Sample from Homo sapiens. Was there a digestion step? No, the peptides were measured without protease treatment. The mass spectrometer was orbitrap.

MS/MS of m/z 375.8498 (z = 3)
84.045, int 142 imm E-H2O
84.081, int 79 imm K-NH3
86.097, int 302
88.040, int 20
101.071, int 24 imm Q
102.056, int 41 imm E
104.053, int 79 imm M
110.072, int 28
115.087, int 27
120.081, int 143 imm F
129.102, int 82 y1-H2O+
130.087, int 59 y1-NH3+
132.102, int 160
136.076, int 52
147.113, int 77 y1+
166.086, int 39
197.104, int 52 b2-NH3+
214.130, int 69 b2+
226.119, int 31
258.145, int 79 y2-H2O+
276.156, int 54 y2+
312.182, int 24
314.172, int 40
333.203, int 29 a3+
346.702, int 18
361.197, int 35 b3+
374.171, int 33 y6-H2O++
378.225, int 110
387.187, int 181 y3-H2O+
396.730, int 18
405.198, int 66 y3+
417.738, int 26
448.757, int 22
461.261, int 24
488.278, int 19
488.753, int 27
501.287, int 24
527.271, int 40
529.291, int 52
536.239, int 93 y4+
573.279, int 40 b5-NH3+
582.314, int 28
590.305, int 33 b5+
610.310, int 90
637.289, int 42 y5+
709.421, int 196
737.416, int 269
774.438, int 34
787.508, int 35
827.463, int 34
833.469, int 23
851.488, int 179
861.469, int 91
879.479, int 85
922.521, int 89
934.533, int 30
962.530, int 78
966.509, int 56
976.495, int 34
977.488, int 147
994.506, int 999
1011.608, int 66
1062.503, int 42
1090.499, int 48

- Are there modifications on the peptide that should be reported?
  No reportable modification.

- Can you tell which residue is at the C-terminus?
  It is lysine (K).

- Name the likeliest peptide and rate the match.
  GRFQTMEEK, probability 0.99